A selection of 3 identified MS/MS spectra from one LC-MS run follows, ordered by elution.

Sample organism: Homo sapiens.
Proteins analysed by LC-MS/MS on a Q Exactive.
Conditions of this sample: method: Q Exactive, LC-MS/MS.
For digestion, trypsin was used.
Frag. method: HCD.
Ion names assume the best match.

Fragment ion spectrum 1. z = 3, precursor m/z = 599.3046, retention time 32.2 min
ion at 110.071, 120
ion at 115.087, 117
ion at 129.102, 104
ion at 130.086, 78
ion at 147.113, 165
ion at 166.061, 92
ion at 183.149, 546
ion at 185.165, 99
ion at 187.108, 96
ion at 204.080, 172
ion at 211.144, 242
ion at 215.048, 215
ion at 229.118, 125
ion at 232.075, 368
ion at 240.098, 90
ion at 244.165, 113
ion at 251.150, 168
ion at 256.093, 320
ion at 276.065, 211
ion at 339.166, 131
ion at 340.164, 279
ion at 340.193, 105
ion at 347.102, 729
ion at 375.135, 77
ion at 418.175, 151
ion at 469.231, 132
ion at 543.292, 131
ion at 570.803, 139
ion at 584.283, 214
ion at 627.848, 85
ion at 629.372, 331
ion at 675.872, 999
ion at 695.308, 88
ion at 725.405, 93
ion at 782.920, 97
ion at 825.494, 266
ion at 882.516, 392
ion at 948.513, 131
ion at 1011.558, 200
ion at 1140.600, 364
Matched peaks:
675.872,y13^2
347.102,b3
183.149,internal-PI-CO
882.516,y9
232.075,b2
1140.600,y11
629.372,y6
825.494,y8
211.144,internal-PI
276.065,internal-C[Carbamidomethyl]D
1011.558,y10
204.080,a2
147.113,y1
570.803,y11^2
469.231,internal-PIEE
129.102,y1-H2O
782.920,y15^2
725.405,y14^2
130.086,y1-NH3
375.135,internal-C[Carbamidomethyl]DV
Best candidate: AC[Carbamidomethyl]DVPIEEGPVPRTGAK
Est. probability: 99%
PTMs: carbamidomethylation on C2
Formula: C76H126N22O26S
Matched intensity: 67%
Bonds covered: 9 of 16

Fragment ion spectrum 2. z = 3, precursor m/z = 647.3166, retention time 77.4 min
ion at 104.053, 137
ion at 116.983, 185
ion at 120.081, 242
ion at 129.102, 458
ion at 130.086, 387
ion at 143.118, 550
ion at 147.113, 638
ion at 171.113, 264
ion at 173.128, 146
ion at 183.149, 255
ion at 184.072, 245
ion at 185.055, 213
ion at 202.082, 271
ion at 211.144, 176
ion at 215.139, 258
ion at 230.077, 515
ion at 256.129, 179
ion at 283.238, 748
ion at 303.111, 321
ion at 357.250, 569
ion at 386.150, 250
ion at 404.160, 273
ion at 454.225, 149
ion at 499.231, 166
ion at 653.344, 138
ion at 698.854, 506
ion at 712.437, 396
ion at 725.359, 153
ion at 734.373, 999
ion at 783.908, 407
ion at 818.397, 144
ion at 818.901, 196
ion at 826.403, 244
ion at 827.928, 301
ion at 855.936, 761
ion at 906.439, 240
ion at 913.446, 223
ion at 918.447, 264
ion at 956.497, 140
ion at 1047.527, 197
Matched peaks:
734.373,y12^2
855.936,y15^2
147.113,y1
357.250,y3
143.118,internal-VA-CO
230.077,b2
698.854,y11^2
129.102,y1-H2O
783.908,y13^2
130.086,y1-NH3
202.082,a2
171.113,internal-VA
183.149,internal-PL-CO
120.081,Imm-F
913.446,y16^2
211.144,internal-PL
Best candidate: NDGSVAGVRYFQC[Carbamidomethyl]EPLK
Est. probability: 90%
PTMs: carbamidomethylation on C13
Formula: C84H130N24O27S
Matched intensity: 56%
Bonds covered: 7 of 16

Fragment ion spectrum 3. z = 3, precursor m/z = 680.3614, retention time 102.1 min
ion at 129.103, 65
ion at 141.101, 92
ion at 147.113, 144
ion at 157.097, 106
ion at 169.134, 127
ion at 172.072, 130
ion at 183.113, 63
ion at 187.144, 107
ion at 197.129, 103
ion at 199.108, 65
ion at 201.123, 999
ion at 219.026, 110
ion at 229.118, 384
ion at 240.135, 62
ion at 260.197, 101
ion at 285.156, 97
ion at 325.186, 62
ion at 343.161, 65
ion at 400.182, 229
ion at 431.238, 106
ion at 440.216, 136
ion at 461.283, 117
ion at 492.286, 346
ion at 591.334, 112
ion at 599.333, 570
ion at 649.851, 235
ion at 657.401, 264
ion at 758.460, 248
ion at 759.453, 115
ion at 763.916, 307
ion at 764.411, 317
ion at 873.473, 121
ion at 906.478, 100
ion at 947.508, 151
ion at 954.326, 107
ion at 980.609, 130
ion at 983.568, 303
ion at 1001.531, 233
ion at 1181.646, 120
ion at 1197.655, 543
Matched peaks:
201.123,a2
599.333,y11^2
1197.655,y11
229.118,b2
764.411,y14^2 iso1
763.916,y14^2
657.401,y6
758.460,y7
649.851,y12^2
1001.531,y9
400.182,b4
147.113,y1
440.216,internal-PVQD
172.072,internal-NG
169.134,internal-PV-CO
873.473,y8
461.283,y4
197.129,internal-PV
285.156,internal-LNG
129.103,y1-H2O
199.108,internal-TP
343.161,b3
325.186,internal-PVQ
Best candidate: DLNGIDLTPVQDTPVASRK
Est. probability: 99%
PTMs: none
Formula: C87H147N25O31
Matched intensity: 71%
Bonds covered: 12 of 18